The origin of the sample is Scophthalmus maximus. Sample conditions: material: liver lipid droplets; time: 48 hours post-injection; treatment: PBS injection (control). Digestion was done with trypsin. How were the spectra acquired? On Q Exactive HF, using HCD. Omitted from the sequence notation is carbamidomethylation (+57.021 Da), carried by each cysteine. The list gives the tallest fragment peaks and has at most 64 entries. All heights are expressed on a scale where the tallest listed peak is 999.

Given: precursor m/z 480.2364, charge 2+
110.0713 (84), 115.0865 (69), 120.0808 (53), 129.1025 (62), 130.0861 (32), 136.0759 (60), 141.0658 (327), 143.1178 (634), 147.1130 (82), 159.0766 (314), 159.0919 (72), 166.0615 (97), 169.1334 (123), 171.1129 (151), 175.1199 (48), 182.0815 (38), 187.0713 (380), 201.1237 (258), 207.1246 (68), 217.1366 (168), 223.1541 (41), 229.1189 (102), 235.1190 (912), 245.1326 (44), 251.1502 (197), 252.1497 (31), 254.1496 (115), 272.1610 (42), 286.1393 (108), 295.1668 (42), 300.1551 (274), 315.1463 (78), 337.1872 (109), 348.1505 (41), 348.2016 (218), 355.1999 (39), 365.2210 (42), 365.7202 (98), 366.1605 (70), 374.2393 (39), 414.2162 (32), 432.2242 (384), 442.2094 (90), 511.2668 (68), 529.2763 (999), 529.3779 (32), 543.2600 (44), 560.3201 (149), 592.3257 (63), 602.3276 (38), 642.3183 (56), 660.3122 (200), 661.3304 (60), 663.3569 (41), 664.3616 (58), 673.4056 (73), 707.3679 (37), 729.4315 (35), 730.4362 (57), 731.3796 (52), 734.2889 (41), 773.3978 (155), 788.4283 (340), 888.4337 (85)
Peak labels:
ion	m/z
y1	182.0815
y2	295.1668
y3	432.2242
y4	529.2763
y5	660.3122
y6	773.3978
y7	888.4337
b2	187.0713
b3	300.1551
y3-H2O	414.2162
y4-H2O	511.2668
a2	159.0766
a3	272.1610
int. PHL	348.2016
int. MPH	366.1605
imm. H	110.0713
imm. Y	136.0759
Best match: ADLMPHLY, 99%
Calculated mass: 958.4582 Da
Error: +0.0 ppm
Cleavages seen: 7 of 7
Stretches of unproven order: none